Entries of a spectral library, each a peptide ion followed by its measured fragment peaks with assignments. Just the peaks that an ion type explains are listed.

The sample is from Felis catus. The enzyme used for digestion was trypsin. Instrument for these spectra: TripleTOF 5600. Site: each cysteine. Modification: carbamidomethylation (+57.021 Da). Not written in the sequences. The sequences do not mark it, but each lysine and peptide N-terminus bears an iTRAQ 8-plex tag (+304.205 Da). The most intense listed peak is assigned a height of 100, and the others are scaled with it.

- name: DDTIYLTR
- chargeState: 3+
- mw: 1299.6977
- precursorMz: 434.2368
m/z	Intensität (%)	Zuordnung
112.086	6	immonium R-17
136.076	100	immonium Y
158.093	19	y1-17
175.118	47	y1
259.139	26	y2-17
276.164	20	y2
277.153	13	internal IY
372.226	5	y3-17
389.251	37	y3
420.233	62	b1
535.256	88	b2
535.288	7	y4-17
552.306	93	y4
618.297	30	b3-18
636.317	16	b3
665.388	4	y5
Probability: 99%